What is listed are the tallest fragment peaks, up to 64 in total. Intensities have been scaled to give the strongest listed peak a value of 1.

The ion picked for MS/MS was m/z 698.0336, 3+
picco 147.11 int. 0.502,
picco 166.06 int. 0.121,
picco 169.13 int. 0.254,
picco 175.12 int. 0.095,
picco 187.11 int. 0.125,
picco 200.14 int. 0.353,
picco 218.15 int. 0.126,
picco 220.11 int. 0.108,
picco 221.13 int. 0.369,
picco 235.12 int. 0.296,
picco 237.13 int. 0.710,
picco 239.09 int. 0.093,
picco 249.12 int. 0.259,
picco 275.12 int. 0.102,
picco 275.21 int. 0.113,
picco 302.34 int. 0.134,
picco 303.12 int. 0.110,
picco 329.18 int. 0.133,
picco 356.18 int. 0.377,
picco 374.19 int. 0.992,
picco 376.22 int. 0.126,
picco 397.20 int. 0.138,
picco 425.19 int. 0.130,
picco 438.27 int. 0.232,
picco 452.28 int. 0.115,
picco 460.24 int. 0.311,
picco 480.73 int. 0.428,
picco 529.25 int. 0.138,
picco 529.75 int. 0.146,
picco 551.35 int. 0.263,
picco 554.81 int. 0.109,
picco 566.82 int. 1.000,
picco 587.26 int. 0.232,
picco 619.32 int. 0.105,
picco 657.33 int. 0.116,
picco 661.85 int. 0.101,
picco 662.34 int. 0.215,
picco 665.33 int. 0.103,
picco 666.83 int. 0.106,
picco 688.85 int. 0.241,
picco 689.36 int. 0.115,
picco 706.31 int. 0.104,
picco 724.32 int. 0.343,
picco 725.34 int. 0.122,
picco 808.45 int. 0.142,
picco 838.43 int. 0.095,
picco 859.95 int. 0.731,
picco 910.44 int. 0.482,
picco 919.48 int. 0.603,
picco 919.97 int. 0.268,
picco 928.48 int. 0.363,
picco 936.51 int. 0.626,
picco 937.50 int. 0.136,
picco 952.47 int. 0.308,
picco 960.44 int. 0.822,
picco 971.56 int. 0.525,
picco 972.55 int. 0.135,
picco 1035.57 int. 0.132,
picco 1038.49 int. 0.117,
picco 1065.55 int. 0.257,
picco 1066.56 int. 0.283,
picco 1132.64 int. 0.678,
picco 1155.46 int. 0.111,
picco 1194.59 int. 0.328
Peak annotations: 147.11 y1 +K; 275.21 y2 +K; 438.27 y3 +Y; 551.35 y4 +L; 808.45 y6 +QE; 936.51 y7 +Q; 1035.57 y8 +V; 1132.64 y9 +P; 566.82 y9++; 859.95 y15++; 928.48 y16++ +H; 619.32 y16+++; 237.13 b2 +VH; 374.19 b3 +H; 657.33 b6 +PSV; 329.18 b6++; 960.44 b9 +STD; 480.73 b9++; 529.25 b10++ +P; 919.48 y7-NH3; 460.24 y7-NH3++; 919.97 y16-NH3++; 356.18 b3-H2O; 187.11 int(SV); 235.12 int(HP); 275.12 int(HH); 587.26 int(PSVSTD); 529.75 b10++ isotope
Assignment: VHHPSVSTDPVQQELYKK
Match probability: 0.99
Modified residues: none
Formula: C93H146N26O29
Error: +1.9 ppm
Explained intensity: 61%
Bond coverage: 11 of 17
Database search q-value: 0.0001
Observed mass: 2091.079 Da

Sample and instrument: Digestion protease: trypsin.